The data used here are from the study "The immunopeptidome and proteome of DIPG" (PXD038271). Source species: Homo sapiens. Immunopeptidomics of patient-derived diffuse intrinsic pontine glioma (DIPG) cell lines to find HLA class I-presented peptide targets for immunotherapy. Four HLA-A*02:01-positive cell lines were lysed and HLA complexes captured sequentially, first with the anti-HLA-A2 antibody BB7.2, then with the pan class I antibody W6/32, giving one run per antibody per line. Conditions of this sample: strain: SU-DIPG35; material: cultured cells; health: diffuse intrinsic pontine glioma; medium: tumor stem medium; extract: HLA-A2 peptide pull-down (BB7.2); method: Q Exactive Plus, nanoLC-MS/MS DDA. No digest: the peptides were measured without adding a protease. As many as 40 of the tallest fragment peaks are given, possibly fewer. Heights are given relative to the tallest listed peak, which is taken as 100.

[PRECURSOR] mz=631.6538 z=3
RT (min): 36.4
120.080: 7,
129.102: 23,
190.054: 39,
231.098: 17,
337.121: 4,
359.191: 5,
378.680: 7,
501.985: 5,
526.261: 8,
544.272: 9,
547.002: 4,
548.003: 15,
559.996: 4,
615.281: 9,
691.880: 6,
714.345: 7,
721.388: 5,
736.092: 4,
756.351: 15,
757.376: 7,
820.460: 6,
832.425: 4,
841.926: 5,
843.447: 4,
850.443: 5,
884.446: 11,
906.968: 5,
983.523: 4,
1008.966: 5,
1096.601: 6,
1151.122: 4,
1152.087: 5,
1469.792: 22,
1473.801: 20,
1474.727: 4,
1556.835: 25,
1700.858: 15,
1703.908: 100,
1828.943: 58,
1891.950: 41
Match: [+42.0106]-M[+15.9949]FSSSAKIVKPNGEKPD (prob. 99%)
Modifications: acetylation on the N-terminus and oxidation on M1 | Chemical formula: C82H133N21O28S | Monoisotopic mass: 1891.9350 Da | Error: +2.4 ppm | Cleavages seen: 10 of 16 | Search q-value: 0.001 | Organism: Homo sapiens | Observed mass: 1891.940 Da
Fragment matches:
y2	231.098
y3	359.191
y7	756.351
y7(2+)	378.680
y8	884.446
y9	983.523
y10	1096.601
y13(2+)	691.880
y14	1469.792
y15	1556.835
y16	1703.908
b1	190.054
b2	337.121
y16-18(2+)	843.447
int PNGEK	526.261
immonium F	120.080